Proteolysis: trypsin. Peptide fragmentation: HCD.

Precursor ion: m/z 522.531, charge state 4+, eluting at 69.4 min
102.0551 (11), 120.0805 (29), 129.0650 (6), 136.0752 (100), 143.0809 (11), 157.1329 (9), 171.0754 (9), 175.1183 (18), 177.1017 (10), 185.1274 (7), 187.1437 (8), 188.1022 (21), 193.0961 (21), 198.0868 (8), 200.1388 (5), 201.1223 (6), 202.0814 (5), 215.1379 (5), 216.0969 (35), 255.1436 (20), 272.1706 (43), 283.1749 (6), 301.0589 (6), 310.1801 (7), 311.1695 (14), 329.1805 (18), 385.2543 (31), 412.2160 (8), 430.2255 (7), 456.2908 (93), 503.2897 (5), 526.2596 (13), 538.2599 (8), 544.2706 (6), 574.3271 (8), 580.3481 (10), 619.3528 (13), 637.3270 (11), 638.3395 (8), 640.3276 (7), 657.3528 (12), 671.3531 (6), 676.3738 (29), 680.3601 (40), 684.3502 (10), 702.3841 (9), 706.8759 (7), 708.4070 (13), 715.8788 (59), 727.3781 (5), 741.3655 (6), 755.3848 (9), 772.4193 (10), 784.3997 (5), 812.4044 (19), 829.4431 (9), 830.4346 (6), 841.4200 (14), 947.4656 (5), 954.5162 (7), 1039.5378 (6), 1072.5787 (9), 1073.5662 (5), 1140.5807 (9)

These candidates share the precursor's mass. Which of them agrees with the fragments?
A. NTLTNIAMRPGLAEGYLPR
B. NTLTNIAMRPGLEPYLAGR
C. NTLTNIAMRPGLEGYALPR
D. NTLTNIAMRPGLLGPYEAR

Result: C, NTLTNIAMRPGLEGYALPR.

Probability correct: 99%
Matched peaks:
175.1183 → y1
272.1706 → y2
385.2543 → y3
456.2908 → y4
619.3528 → y5
310.1801 → y5++
676.3738 → y6
1072.5787 → y10
680.3601 → y12++
715.8788 → y13++
772.4193 → y14++
829.4431 → y15++
216.0969 → b2
329.1805 → b3
430.2255 → b4
544.2706 → b5
657.3528 → b6
255.1436 → y2-NH3
671.3531 → y12-H2O++
706.8759 → y13-H2O++
198.0868 → b2-H2O
311.1695 → b3-H2O
412.2160 → b4-H2O
526.2596 → b5-H2O
640.3276 → b6-NH3
841.4200 → b8-H2O
188.1022 → a2
157.1329 → internal-IA-CO
185.1274 → internal-IA
187.1437 → internal-TL-CO
215.1379 → internal-TL
102.0551 → imm E
136.0752 → imm Y